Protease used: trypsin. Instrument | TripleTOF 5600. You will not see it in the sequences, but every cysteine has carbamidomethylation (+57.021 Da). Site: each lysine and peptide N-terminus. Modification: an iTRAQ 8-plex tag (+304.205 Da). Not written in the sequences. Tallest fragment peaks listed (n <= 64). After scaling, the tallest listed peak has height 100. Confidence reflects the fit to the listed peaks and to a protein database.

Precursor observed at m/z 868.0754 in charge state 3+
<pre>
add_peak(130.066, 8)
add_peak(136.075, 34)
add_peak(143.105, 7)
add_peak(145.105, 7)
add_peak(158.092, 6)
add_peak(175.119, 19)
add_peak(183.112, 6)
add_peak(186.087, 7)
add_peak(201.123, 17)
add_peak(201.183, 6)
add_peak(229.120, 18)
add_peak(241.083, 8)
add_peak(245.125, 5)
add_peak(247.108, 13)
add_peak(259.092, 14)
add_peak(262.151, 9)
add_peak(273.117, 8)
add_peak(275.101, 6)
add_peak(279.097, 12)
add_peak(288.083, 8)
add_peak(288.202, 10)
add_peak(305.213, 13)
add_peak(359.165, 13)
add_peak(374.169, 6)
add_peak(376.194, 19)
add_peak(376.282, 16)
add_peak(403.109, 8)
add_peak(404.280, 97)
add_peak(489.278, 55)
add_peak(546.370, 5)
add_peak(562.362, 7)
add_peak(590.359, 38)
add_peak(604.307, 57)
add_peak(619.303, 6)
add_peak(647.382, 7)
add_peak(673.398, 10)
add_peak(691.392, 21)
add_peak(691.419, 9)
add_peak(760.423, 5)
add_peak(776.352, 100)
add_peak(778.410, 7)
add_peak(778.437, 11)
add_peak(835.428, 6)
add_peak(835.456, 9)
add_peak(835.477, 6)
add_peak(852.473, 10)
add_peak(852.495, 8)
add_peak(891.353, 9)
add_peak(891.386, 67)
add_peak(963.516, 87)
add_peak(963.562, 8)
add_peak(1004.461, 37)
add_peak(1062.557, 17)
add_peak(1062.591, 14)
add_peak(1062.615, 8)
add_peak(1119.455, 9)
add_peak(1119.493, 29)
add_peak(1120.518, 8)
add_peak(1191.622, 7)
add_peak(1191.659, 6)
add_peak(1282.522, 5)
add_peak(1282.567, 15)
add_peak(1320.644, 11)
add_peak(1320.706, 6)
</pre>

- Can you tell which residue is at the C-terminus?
  Arginine [R].

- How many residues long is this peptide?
  20 residues in total.

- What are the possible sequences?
  VWTSGQVEEYDLDGDDINSR
Match confidence: very high, 99%

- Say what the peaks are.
  136.075: imm. Y; 158.092: y1-NH3+; 175.119: y1+; 186.087: int(GQ); 201.123: int(VE-CO); 229.120: int(VE); 241.083: int(EE-H2O); 245.125: y2-NH3+; 259.092: int(EE); 262.151: y2+; 273.117: int(SGQ); 279.097: int(YD); 288.083: int(DGD); 305.213: whole tag; 359.165: y3-NH3+; 374.169: int(TSGQ); 376.194: y3+; 376.282: a1+; 403.109: int(DGDD); 404.280: b1+; 489.278: y4+; 562.362: a2+; 590.359: b2+; 604.307: y5+; 673.398: b3-H2O+; 691.419: b3+; 760.423: b4-H2O+; 776.352: y7+; 778.437: b4+; 835.456: b5+; 891.386: y8+; 963.516: b6+; 1004.461: y9+; 1062.591: b7+; 1119.493: y10+; 1191.622: b8+; 1282.567: y11+

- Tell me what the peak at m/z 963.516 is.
  The ion b6+ gives the peak at m/z 963.516; it corresponds to the first 6 residues (VWTSGQ), charge 1+.

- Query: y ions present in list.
  y1, y2, y3, y4, y5, y7, y8, y9, y10 and y11.

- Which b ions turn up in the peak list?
  b1, b2, b3, b4, b5, b6, b7 and b8.

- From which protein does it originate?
  Aquaporin-1 (AQP1, A0ABI7XLC5), residues 269 to 288.